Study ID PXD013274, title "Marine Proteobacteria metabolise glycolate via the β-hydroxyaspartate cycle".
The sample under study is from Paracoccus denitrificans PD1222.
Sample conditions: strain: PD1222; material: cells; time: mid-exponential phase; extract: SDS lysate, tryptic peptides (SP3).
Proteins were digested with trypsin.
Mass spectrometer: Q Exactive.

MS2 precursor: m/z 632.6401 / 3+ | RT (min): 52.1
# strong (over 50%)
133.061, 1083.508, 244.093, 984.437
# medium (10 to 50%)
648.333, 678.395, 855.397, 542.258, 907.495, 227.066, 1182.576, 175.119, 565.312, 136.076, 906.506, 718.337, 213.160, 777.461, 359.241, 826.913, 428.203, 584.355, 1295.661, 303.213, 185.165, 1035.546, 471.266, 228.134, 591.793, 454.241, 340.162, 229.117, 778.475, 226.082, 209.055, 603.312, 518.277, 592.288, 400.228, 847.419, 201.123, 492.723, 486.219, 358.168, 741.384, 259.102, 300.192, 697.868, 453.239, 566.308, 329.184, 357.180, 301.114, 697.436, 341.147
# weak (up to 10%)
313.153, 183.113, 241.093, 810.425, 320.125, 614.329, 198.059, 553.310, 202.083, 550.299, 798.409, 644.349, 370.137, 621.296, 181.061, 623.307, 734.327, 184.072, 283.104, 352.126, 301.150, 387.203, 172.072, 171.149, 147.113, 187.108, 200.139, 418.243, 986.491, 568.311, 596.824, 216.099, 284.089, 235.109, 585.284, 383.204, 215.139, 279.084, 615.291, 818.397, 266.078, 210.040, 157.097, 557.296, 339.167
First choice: DQGNSVLVVEHDEDAIR [0.99]
Formula: C78H126N24O31; Error: -1.9 ppm; Explained intensity: 49%; Bonds covered: 13 of 16; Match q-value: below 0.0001; Residues the ladder does not order: D1-Q2, E13-D14, A15-I16
Peak assignments: {"172.072": "int(GN)", "175.119": "y1", "184.072": "int(NS-H2O)", "185.165": "int(VL-CO)", "187.108": "int(SV)", "201.123": "int(VE-CO)", "202.083": "int(NS)", "213.160": "int(VL)", "216.099": "a2", "226.082": "b2-H2O", "227.066": "b2-NH3", "229.117": "int(VE)", "241.093": "int(GNS-H2O)", "244.093": "b2", "259.102": "int(GNS)", "283.104": "b3-H2O", "284.089": "b3-NH3", "300.192": "int(SVL)", "301.114": "b3", "301.150": "int(NSV)", "359.241": "y3", "428.203": "y7^2+", "492.723": "y8^2+", "542.258": "y9^2+", "591.793": "y10^2+", "603.312": "y5", "648.333": "y11^2+", "697.868": "y12^2+", "718.337": "y6", "741.384": "y13^2+", "798.409": "y14^2+", "818.397": "y15-NH3^2+", "826.913": "y15^2+", "855.397": "y7", "984.437": "y8", "1083.508": "y9", "1182.576": "y10", "1295.661": "y11"}